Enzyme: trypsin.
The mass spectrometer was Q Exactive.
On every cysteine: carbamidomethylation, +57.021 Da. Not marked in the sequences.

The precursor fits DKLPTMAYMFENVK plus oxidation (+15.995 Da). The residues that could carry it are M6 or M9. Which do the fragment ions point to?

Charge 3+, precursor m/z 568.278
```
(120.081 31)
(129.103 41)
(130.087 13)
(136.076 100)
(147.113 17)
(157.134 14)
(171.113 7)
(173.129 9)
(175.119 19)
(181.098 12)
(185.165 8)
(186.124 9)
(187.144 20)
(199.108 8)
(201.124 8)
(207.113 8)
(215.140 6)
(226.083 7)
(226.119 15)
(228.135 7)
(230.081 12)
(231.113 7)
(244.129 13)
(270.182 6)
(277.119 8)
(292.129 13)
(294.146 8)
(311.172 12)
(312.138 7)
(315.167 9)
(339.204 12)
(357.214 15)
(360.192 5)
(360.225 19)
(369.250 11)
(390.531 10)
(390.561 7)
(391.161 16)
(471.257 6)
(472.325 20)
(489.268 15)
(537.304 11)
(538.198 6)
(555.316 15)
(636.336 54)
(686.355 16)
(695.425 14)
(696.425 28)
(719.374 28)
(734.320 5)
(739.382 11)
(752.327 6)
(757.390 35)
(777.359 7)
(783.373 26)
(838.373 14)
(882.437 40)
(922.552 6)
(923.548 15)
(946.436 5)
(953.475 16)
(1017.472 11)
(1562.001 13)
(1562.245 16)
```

Take b_6 at 686.355, b_7 at 757.390 and y_6 at 783.373: this evidence fits M9 and not M6. The peptide is DKLPTMAYM(+15.99)FENVK, with the modification on M9.

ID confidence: 99%
Fragment annotation: 120.081: imm F; 129.103: y_1-H2O; 130.087: y_1-NH3; 136.076: imm Y; 147.113: y_1; 171.113: internal PT-CO; 181.098: internal PT-H2O; 199.108: internal PT; 226.119: b_2-H2O; 244.129: b_2; 277.119: internal FE; 339.204: b_3-H2O; 357.214: b_3; 360.225: y_3; 391.161: internal FEN; 471.257: y_4-H2O; 489.268: y_4; 537.304: b_5-H2O; 538.198: internal M(+15.99)FEN; 555.316: b_5; 636.336: y_5; 686.355: b_6; 719.374: y_6-CH4SO; 739.382: b_7-H2O; 757.390: b_7; 783.373: y_6; 882.437: y_7-CH4SO; 946.436: y_7; 953.475: y_8-CH4SO; 1017.472: y_8